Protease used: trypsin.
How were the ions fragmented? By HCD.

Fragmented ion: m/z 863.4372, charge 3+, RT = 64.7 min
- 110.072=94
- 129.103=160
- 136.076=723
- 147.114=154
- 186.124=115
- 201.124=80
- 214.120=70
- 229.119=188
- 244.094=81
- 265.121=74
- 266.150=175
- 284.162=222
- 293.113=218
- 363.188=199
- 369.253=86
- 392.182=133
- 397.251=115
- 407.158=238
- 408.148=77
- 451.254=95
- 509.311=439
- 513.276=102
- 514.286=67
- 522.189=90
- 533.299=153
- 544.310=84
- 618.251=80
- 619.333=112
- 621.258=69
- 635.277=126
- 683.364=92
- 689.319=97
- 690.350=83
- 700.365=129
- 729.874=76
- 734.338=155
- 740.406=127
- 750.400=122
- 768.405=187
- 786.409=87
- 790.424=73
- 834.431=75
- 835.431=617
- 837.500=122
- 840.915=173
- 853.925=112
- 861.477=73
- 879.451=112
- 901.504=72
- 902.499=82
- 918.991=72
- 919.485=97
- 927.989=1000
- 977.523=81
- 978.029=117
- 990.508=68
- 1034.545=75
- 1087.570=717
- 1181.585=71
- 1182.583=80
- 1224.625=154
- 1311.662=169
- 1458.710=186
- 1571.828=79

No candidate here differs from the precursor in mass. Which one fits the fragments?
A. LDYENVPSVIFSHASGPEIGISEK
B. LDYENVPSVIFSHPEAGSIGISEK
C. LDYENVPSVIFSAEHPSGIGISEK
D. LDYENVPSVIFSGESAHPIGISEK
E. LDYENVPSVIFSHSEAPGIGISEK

Answer: B, LDYENVPSVIFSHPEAGSIGISEK.

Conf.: secure
Ion assignments:
110.072	immonium H
129.103	y1-18
136.076	immonium Y
147.114	y1
186.124	internal NV-28
201.124	a2
214.120	internal NV
229.119	b2
244.094	internal EN
265.121	internal YE-28
266.150	internal VPS-18
284.162	internal VPS
293.113	internal YE
363.188	y3
392.182	b3
407.158	internal YEN
522.189	internal DYEN
533.299	y5
618.251	b5-17
635.277	b5
729.874	y14^2
734.338	b6
786.409	y15^2
790.424	y8
861.477	y9
879.451	y17^2
918.991	y18-18^2
919.485	y18-17^2
927.989	y18^2
977.523	y19^2
978.029	y19^2 iso1
990.508	y10
1034.545	y20^2
1087.570	y11
1224.625	y12
1311.662	y13
1458.710	y14
1571.828	y15